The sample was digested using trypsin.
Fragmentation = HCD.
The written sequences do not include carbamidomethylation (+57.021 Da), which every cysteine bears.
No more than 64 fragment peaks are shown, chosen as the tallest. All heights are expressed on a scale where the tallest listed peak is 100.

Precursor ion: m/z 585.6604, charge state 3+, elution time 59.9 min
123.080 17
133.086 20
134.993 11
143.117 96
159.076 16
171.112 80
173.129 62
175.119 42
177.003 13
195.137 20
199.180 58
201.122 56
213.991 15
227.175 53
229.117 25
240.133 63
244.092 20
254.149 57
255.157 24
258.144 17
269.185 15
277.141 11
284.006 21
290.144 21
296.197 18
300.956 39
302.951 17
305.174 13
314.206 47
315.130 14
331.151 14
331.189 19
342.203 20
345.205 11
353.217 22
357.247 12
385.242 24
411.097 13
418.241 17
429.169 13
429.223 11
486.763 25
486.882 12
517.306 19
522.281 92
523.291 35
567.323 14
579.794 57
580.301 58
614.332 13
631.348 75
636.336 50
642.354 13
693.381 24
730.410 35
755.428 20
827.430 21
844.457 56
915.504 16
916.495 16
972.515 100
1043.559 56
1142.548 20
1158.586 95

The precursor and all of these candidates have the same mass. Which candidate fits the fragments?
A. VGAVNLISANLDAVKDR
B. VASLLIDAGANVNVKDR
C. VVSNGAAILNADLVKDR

Best fit: B

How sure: 99%
Peak assignments: y1+ at 175.12, y2+ at 290.14, y3+ at 418.24, y4+ at 517.31, y5+ at 631.35, y6+ at 730.41, y7+ at 844.46, y8+ at 915.50, y9+ at 972.52, y9++ at 486.76, y10+ at 1043.56, y10++ at 522.28, y11+ at 1158.59, y11++ at 579.79, y12++ at 636.34, b2+ at 171.11, b3+ at 258.14, y5-NH3+ at 614.33, y7-NH3+ at 827.43, b3-H2O+ at 240.13, b4-H2O+ at 353.22, a2+ at 143.12, int(AS) at 159.08, int(SL-CO) at 173.13, int(LL-CO) at 199.18, int(SL) at 201.12, int(LL) at 227.18, int(ID) at 229.12, int(DAG) at 244.09, int(SLL-H2O) at 296.20, int(SLL) at 314.21, int(DAGA) at 315.13, int(LID) at 342.20, int(ASLL) at 385.24, y11++ M+1 at 580.30